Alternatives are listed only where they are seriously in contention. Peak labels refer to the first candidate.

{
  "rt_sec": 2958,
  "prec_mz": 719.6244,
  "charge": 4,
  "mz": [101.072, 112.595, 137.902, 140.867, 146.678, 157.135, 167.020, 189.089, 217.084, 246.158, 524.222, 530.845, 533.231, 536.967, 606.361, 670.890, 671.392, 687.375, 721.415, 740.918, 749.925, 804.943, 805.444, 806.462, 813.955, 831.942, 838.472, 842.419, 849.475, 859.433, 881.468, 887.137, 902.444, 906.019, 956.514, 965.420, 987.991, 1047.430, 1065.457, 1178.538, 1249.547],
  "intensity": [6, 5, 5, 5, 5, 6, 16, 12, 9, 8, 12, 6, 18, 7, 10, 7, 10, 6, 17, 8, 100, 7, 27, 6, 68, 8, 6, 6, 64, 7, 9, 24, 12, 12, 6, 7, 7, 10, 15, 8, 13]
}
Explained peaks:
- 101.07: immonium Q
- 189.09: a2
- 217.08: b2
- 246.16: y2
- 524.22: b9-H2O++
- 533.23: b9++
- 670.89: y11++
- 671.39: y11++ isotope
- 721.42: y12++
- 740.92: y13-H2O++
- 749.93: y13++
- 804.94: y14-H2O++
- 805.44: y14-NH3++
- 813.96: y14++
- 849.48: y15++
- 887.14: y23+++
- 906.02: y16++
- 1065.46: b9
- 1178.54: b10
Candidate: SEEERFGETLAQGTEILNRLVQEAR
Estimated probability: 90%
Modifications: none
Precursor error: +7.4 ppm
Matched intensity: 72%
Bond coverage: 8 of 24
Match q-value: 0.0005
Order taken from the database: S1-E2, E3-T9, E15-E23, A24-R25

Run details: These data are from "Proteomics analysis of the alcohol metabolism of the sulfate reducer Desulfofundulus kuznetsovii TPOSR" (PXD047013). The sample comes from Desulfofundulus sp. TPOSR. Digested with trypsin. Instrument: Orbitrap Exploris 480, HCD.